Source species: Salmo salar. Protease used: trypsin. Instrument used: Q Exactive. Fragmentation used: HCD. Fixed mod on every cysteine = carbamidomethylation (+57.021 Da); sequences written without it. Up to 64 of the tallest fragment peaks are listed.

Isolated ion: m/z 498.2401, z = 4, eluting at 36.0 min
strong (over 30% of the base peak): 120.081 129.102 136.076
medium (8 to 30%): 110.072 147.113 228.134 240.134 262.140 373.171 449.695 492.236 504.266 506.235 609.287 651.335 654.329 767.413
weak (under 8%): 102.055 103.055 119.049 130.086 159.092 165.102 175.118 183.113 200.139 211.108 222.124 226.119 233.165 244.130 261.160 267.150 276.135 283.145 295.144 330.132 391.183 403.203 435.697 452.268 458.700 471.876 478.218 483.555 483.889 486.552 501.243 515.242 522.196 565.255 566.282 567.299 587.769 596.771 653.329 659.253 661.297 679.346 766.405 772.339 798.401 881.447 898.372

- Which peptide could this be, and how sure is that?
  1. EKPGDHDHIYFFLEDK (confidence 99%)

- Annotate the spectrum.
  102.055: a1 | 110.072: imm H | 120.081: imm F | 129.102: y1-H2O | 130.086: y1-NH3 | 136.076: imm Y | 147.113: y1 | 233.165: int. FL-CO | 240.134: b2-H2O | 244.130: y2-H2O | 261.160: int. FL | 262.140: y2 | 267.150: int. FF-CO | 295.144: int. FF | 373.171: y3-H2O | 391.183: y3 | 449.695: b8-H2O 2+ | 458.700: b8 2+ | 504.266: y4 | 506.235: b9-H2O 2+ | 515.242: b9 2+ | 522.196: int. PGDHD | 587.769: b10-H2O 2+ | 596.771: b10 2+ | 651.335: y5 | 659.253: int. PGDHDH | 661.297: b11-H2O 2+ | 798.401: y6 | 898.372: b8-H2O

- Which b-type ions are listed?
  b8, b9 and b10.

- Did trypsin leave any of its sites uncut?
  No.

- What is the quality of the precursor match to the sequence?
  Calc. m/z 498.2390, error +2.2 ppm.

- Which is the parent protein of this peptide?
  Hemopexin (hpxb, A0A1S3MVQ2), residues 109 to 124.